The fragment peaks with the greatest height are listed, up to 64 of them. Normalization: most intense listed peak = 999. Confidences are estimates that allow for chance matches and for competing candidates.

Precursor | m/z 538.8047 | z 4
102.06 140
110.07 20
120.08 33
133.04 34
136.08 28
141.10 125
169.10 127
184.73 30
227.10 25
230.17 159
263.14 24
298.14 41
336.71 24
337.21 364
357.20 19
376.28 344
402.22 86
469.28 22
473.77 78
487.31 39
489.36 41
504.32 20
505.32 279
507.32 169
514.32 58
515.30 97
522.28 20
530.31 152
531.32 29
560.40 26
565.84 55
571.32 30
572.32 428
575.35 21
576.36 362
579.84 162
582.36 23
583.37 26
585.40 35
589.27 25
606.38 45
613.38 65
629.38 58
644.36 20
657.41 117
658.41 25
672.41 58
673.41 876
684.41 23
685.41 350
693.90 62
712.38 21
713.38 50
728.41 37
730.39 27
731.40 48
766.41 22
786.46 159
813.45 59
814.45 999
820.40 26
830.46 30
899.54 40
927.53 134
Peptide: [TMT6plex]-EDDK[TMT6plex]LVVEC[Carbamidomethyl]VMK[TMT6plex] (0.99)
Explained intensity: 20%
Cleavages seen: 9 of 11
Protein match: Fatty acid-binding protein, adipocyte (FABP4, P15090)
Protein positions: 110-121
Neutral mass: 2151.190 Da
Residues whose order the peaks leave open: E1-D3
Assigned peaks:
y1 +K[TMT6plex] 376.28
y2 +M 507.32
y3 +V 606.38
y4 +C[Carbamidomethyl] 766.41
b3 +[TMT6plex]-EDD 589.27
b4 2+ +K[TMT6plex] 473.77
b5 2+ +L 530.31
b6 2+ +V 579.84
b7 2+ +V 629.38
b8 2+ +E 693.90
immonium E 102.06
immonium C(cam) 133.04
intact tag 230.17

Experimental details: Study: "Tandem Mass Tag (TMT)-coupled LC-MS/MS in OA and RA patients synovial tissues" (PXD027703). Taxonomy: Homo sapiens. Enzyme used for proteolysis: trypsin. Instrument: Q Exactive, HCD.